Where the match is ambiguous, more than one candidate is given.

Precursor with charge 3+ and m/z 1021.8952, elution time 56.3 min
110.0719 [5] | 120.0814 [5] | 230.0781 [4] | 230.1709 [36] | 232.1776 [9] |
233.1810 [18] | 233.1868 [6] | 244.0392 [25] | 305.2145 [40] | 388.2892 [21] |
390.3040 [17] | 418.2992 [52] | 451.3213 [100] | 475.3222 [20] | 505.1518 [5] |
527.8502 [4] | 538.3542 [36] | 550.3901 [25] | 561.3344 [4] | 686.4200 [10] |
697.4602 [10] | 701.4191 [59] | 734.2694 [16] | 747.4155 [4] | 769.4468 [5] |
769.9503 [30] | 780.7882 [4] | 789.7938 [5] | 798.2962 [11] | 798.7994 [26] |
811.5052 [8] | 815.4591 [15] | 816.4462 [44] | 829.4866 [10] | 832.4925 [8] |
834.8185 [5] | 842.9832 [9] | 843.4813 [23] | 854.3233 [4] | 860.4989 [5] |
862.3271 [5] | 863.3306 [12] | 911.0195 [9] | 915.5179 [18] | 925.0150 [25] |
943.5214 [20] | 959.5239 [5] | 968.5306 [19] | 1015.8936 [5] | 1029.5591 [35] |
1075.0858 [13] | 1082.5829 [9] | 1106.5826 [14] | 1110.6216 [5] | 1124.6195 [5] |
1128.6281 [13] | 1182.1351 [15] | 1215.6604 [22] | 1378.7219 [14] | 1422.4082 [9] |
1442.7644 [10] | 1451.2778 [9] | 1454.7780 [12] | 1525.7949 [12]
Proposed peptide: [TMTpro]-LGPNEQYK[TMTpro]FYSVNVDYSK[TMTpro]
ID confidence: high, 99%
Elemental formula: C123[13C]21H218N26[15N]6O40 | Calculated mass: 3062.6535 Da | Error: +3.4 ppm | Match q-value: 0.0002 | From protein: Cytochrome c oxidase subunit NDUFA4 (Ndufa4, Q62425) | Location: 57-74 | Measured neutral mass: 3062.664 Da | Stretches of unproven order: P3-N4
Annotation: y1 451.3213 | y2 538.3542 | y3 701.4191 | y4 816.4462 | y5 915.5179 | y6 1029.5591 | y7 1128.6281 | y8 1215.6604 | y9 1378.7219 | y10 1525.7949 | b1 418.2992 | b2 475.3222 | b4 686.4200 | b5 815.4591 | b6 943.5214 | b7 1106.5826 | b8(2+) 769.9503 | b9(2+) 843.4813 | b10(2+) 925.0150 | b11(2+) 968.5306 | b13(2+) 1075.0858 | b14(2+) 1124.6195 | b15(2+) 1182.1351 | y7-H2O 1110.6216 | b11-H2O(2+) 959.5239 | a1 390.3040 | p-H2O(3+) 1015.8936 | imm(F) 120.0814 | cleaved tag 305.2145

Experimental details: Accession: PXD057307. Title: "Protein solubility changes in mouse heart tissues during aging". Sample source (organism): Mus musculus. Conditions of this sample: material: heart tissue; fraction: 31. Digest: trypsin. Which instrument and fragmentation? Q Exactive HF and HCD.